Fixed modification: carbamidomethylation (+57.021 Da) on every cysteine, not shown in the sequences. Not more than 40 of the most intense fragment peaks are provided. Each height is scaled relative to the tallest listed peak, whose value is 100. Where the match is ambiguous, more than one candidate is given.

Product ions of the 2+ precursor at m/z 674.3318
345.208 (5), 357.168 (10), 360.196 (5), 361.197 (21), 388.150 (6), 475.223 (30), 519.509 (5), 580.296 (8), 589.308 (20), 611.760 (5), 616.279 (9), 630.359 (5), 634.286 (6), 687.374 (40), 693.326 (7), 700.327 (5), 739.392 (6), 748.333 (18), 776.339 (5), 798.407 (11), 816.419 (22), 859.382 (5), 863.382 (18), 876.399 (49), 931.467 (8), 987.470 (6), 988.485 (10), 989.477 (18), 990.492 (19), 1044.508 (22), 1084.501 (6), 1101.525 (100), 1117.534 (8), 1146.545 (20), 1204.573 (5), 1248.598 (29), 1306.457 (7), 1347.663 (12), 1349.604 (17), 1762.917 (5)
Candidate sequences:
1. VFGGGNEVLDANR 0.99
PTMs: none | Formula: C57H90N18O20 | Theoretical neutral mass: 1346.6579 Da | Share of listed intensity explained: 49% | Cleavages seen: 8 of 12 | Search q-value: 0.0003 | Species: Mus musculus | Neutral mass: 1346.649 Da
Matched peaks:
* 1101.525 = y11
* 687.374 = y6
* 475.223 = y4
* 1248.598 = y12
* 816.419 = y7
* 1044.508 = y10
* 1347.663 = precursor
* 798.407 = y7-H2O
* 988.485 = b10
* 616.279 = y12-NH3^2
* 987.470 = y9
* 1084.501 = y11-NH3
* 360.196 = y3

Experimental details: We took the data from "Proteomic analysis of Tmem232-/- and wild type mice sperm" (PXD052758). The material is from Mus musculus. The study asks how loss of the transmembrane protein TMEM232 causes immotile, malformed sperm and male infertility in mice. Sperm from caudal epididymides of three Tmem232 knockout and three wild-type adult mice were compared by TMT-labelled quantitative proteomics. The sample: material: sperm from caudal epididymis; time: 8 weeks old; multiplexed genotypes: Tmem232 knockout and wild type. Proteolysis was carried out with trypsin. Run on timsTOF Pro. Fragment peaks have been charge-reduced to 1+ wherever their charge could be determined.